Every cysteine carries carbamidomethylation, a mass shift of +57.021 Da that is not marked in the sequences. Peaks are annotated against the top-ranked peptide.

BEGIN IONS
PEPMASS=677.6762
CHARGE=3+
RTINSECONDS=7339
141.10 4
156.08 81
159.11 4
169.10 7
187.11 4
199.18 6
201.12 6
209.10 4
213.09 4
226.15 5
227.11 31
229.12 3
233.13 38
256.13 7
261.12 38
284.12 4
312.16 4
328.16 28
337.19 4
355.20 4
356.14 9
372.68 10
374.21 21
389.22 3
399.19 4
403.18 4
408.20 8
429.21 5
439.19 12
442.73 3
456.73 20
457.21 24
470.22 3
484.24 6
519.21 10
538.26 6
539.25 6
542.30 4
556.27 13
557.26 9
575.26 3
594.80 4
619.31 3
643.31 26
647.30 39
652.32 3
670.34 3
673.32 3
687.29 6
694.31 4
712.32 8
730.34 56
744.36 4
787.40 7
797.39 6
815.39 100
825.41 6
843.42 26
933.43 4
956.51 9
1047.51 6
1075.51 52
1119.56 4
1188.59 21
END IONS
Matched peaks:
156.08 → y1
159.11 → internal SV-CO
169.10 → b3-H2O 2+
187.11 → internal SV
201.12 → internal LS
209.10 → y2-H2O
226.15 → b2
227.11 → y2
229.12 → internal VE
233.13 → internal YP-CO
261.12 → internal YP
328.16 → y3
337.19 → b3-H2O
355.20 → b3
356.14 → internal PEE
372.68 → b6 2+
374.21 → internal PYL
403.18 → internal SSVE
408.20 → b7 2+
429.21 → internal YPAP
439.19 → y4-H2O
456.73 → b8 2+
457.21 → y4
484.24 → b4
519.21 → internal PEEY
538.26 → b9 2+
542.30 → internal PAPYL
556.27 → y5
594.80 → b10 2+
619.31 → a5
643.31 → y6
647.30 → b5
712.32 → y7-H2O
730.34 → y7
744.36 → b6
787.40 → a7
797.39 → b7-H2O
815.39 → b7
825.41 → y8-H2O
843.42 → y8
956.51 → y9
1047.51 → a9
1075.51 → b9
1119.56 → y10
1188.59 → b10
Candidate: KPEEYPAPYLLSSVETAH (99%)
Modifications: none; Formula: C93H139N21O30; Explained intensity: 91%; From protein: Uncharacterized protein K12H4.5 (K12H4.5, P34526); Residues: 80-97; Species: Caenorhabditis elegans; Observed mass: 2030.007 Da

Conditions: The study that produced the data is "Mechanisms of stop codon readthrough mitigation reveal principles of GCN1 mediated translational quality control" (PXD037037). Species in the dataset: Caenorhabditis elegans and Homo sapiens. Enzyme: trypsin. Fragmentation: HCD; instrument: Q Exactive HF.